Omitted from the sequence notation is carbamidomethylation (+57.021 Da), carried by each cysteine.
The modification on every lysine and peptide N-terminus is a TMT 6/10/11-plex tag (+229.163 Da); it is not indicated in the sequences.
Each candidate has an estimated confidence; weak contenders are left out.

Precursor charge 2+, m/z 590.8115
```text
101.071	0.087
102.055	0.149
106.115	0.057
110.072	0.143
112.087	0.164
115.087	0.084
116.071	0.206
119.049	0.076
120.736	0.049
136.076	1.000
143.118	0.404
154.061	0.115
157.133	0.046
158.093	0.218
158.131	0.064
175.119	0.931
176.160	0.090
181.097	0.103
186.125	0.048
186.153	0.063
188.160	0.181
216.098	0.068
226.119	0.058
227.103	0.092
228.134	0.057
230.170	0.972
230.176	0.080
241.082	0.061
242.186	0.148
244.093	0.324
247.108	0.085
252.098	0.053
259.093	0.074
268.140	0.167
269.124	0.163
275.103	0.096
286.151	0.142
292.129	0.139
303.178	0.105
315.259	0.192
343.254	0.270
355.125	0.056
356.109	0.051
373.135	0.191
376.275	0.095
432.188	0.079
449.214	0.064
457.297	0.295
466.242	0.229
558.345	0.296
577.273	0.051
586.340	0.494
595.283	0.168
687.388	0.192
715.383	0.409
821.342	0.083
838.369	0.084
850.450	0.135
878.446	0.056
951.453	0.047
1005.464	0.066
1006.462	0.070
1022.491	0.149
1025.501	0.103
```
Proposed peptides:
1. LNEEYQR (confidence 99%)
Monoisotopic mass: 1179.6087 Da | Matched intensity: 69% | Bond coverage: 6 of 6 | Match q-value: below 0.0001 | Neutral mass: 1179.608 Da | Residues the ladder does not order: none
Fragment ions: 175.119 = y1 +R; 303.178 = y2 +Q; 466.242 = y3 +Y; 595.283 = y4 +E; 838.369 = y6 +NE; 343.254 = b1 +L; 457.297 = b2 +N; 586.340 = b3 +E; 715.383 = b4 +E; 878.446 = b5 +Y; 158.093 = y1-NH3; 286.151 = y2-NH3; 449.214 = y3-NH3; 577.273 = y4-H2O; 821.342 = y6-NH3; 315.259 = a1; 558.345 = a3; 687.388 = a4; 850.450 = a5; 216.098 = int(NE-CO); 241.082 = int(EE-H2O); 244.093 = int(NE); 259.093 = int(EE); 292.129 = int(YQ); 355.125 = int(NEE-H2O); 373.135 = int(NEE); 101.071 = imm. Q; 102.055 = imm. E; 112.087 = imm. R-NH3; 136.076 = imm. Y; 230.170 = intact tag

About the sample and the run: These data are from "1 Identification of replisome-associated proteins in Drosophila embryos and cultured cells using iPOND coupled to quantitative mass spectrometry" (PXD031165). Sampled organism(s): Drosophila melanogaster. Sample details: material: whole embryos; time: 3-5 h after egg laying (post-MZT); extract: iPOND streptavidin pull-down of EdU-labelled nascent chromatin; multiplexed conditions: EdU pulse and thymidine chase replicates. Digestion of the proteins employed trypsin. These are HCD spectra.